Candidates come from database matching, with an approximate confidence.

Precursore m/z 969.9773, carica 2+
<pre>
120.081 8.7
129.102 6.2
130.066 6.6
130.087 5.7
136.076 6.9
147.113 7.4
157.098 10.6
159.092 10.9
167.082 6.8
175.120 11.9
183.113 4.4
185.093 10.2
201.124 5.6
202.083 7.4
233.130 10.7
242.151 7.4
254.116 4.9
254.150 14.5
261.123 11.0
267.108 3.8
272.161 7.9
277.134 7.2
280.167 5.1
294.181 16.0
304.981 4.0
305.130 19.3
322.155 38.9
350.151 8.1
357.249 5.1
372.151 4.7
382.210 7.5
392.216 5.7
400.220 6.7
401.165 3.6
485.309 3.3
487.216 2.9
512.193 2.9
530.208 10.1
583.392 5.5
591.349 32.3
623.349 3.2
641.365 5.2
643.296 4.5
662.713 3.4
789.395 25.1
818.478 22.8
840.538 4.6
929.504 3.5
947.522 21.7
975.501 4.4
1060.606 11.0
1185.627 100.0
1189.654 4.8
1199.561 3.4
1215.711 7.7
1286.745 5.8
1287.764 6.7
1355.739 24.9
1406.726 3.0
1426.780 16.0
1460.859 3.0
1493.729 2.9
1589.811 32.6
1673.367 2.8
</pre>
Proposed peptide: WYPSSEEIEGGLPSIFK
Conf.: very high, 99%
Mods: none; Monoisotopic mass: 1937.9411 Da; Error: -0.5 ppm; Matched intensity: 38%; Bonds covered: 8 of 16; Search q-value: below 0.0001; Protein match: Uncharacterized HTH-type transcriptional regulator YhjH (yhjH, Q796S4); Position in protein: 159-175
What each peak is:
<pre>
120.081 8.7 [imm. F]
129.102 6.2 [y1-H2O]
130.066 6.6 [unassigned]
130.087 5.7 [y1-NH3]
136.076 6.9 [imm. Y]
147.113 7.4 [y1]
157.098 10.6 [unassigned]
159.092 10.9 [imm. W]
167.082 6.8 [unassigned]
175.120 11.9 [unassigned]
183.113 4.4 [unassigned]
185.093 10.2 [unassigned]
201.124 5.6 [unassigned]
202.083 7.4 [unassigned]
233.130 10.7 [unassigned]
242.151 7.4 [unassigned]
254.116 4.9 [unassigned]
254.150 14.5 [unassigned]
261.123 11.0 [unassigned]
267.108 3.8 [unassigned]
272.161 7.9 [unassigned]
277.134 7.2 [unassigned]
280.167 5.1 [unassigned]
294.181 16.0 [y2]
304.981 4.0 [unassigned]
305.130 19.3 [unassigned]
322.155 38.9 [a2]
350.151 8.1 [b2]
357.249 5.1 [unassigned]
372.151 4.7 [unassigned]
382.210 7.5 [unassigned]
392.216 5.7 [unassigned]
400.220 6.7 [unassigned]
401.165 3.6 [internal PSSE]
485.309 3.3 [unassigned]
487.216 2.9 [unassigned]
512.193 2.9 [unassigned]
530.208 10.1 [internal PSSEE]
583.392 5.5 [unassigned]
591.349 32.3 [y5]
623.349 3.2 [unassigned]
641.365 5.2 [unassigned]
643.296 4.5 [internal PSSEEI]
662.713 3.4 [unassigned]
789.395 25.1 [unassigned]
818.478 22.8 [y8]
840.538 4.6 [unassigned]
929.504 3.5 [y9-H2O]
947.522 21.7 [y9]
975.501 4.4 [unassigned]
1060.606 11.0 [y10]
1185.627 100.0 [unassigned]
1189.654 4.8 [y11]
1199.561 3.4 [unassigned]
1215.711 7.7 [unassigned]
1286.745 5.8 [unassigned]
1287.764 6.7 [unassigned]
1355.739 24.9 [unassigned]
1406.726 3.0 [unassigned]
1426.780 16.0 [unassigned]
1460.859 3.0 [unassigned]
1493.729 2.9 [unassigned]
1589.811 32.6 [y15]
1673.367 2.8 [unassigned]
</pre>

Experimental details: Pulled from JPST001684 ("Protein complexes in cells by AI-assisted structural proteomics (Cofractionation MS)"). The sample was taken from Bacillus subtilis subsp. subtilis str. 168. Experimental condition: strain: 168. The digest was prepared with trypsin. Spectra from Q Exactive.